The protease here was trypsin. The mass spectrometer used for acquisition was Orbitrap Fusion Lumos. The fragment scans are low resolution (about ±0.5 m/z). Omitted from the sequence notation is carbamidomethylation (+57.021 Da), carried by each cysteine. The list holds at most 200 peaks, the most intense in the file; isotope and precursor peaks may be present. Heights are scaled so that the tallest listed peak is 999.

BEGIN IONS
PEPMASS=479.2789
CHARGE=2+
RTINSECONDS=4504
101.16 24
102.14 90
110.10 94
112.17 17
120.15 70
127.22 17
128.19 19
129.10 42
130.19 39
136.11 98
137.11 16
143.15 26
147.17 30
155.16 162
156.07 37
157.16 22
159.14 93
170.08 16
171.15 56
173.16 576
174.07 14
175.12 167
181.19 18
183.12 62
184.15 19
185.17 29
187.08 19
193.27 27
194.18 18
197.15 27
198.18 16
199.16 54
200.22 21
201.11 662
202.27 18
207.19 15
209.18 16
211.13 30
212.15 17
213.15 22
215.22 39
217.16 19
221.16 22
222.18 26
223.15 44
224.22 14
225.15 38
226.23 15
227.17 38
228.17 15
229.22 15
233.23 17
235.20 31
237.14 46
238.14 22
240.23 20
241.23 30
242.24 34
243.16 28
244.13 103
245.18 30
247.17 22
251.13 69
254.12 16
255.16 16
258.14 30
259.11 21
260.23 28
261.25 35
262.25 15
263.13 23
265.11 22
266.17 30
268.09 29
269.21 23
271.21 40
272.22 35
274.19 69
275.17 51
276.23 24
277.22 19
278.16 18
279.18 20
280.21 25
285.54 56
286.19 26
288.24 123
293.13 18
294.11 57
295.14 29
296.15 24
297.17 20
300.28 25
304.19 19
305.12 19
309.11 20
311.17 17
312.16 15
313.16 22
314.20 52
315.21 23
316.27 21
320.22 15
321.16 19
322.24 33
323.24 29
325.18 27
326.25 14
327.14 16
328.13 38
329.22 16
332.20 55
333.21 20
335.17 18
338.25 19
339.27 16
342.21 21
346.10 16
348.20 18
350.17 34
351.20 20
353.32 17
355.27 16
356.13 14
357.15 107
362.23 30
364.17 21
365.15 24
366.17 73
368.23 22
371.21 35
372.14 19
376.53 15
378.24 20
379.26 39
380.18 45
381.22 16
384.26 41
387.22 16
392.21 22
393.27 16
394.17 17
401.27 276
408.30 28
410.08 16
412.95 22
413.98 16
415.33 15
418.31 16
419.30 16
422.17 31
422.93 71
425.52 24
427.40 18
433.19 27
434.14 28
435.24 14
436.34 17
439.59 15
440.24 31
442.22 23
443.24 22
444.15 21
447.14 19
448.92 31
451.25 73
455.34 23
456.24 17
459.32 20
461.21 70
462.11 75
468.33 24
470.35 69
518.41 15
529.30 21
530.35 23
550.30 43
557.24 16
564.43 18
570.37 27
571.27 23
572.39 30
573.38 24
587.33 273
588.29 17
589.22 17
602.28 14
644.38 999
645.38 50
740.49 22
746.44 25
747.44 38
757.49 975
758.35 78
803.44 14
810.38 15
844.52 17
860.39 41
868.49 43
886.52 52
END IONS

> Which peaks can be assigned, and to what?
175.12 y1, 288.24 y2, 401.27 y3, 587.33 y4, 644.38 y5, 757.49 y6, 886.52 y7, 201.11 b2, 314.20 b3, 371.21 b4, 868.49 y7-H2O, 183.12 b2-H2O, 173.16 a2, 286.19 a3, 159.14 imm W, 588.29 y4+i, 645.38 y5+i, 758.35 y6+i

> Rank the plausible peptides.
AELGWLIR - 99%